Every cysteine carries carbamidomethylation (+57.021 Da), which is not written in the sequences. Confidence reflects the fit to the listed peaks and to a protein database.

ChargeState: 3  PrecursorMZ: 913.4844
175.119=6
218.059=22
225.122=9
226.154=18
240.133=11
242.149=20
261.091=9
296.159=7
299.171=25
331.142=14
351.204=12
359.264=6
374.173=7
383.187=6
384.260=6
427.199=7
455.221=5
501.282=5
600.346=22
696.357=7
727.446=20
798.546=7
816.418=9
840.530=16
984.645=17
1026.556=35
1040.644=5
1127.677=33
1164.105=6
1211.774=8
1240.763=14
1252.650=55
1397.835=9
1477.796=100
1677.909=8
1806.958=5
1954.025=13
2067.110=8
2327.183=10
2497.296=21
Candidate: LQGIMELFESIPKPEPITDVSAPAR
Confidence in the match: firm
Modified residues: none
Precursor error: -1.7 ppm
Cleavages seen: 14 of 24
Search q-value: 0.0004
Residues whose order the peaks leave open: L1-Q2, M5-E6, S10-I11, P12-K13, P14-E15, P16-I17, T18-D19, S21-A24
Ion assignments:
y1: 175.119
b2-NH3: 225.122
int PK: 226.154
int APA: 240.133
b2: 242.149
int ME: 261.091
b3: 299.171
int IME: 374.173
y5: 501.282
y6: 600.346
y8: 816.418
y10: 1026.556
y21++: 1164.105
y12: 1252.650
y14: 1477.796
y16: 1677.909
y17: 1806.958
y18: 1954.025
y19: 2067.110
y21: 2327.183
y23: 2497.296

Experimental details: organism=Cricetulus griseus. Sample details: strain: CHO cells; material: cells; extract: membrane fraction. Proteins were cut into peptides with trypsin. Acquisition instrument: Q Exactive HF. Multiply charged fragments may be listed at their singly charged m/z, since the data were charge-deconvoluted.